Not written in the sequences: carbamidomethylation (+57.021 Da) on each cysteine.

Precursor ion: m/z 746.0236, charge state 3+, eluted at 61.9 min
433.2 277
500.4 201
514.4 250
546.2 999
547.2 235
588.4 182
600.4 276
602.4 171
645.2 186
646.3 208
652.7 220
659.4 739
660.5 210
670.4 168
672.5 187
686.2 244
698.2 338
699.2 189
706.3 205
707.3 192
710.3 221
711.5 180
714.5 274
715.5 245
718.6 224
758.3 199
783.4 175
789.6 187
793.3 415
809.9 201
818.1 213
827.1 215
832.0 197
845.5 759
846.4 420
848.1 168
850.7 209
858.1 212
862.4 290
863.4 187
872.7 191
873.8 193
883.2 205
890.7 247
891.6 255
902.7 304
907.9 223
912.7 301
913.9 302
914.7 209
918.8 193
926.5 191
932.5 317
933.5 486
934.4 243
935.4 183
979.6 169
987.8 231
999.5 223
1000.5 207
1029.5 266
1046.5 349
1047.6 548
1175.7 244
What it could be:
1) FNVGTDDIAIEESN(deam)AIINDGK (0.90)
Molecular formula: C95H150N24O38
Intensity explained: 36%
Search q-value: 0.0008
Ion assignments: 546.2 = y5, 845.5 = y8, 659.4 = y6, 933.5 = b9, 846.4 = y8 M+1, 1046.5 = b10, 932.5 = y9, 902.7 = b17^2, 862.4 = b8, 433.2 = y4, 934.4 = b9 M+1, 547.2 = y5 M+1, 660.5 = y6 M+1, 789.6 = b15^2, 863.4 = b8 M+1, 588.4 = b11^2

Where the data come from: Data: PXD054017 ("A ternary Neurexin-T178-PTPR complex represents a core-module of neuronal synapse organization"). Species in the dataset: Mus musculus and Rattus norvegicus. Proteolysis was carried out with trypsin. The data were collected using CID fragmentation. The fragment scans are low resolution (about ±0.5 m/z).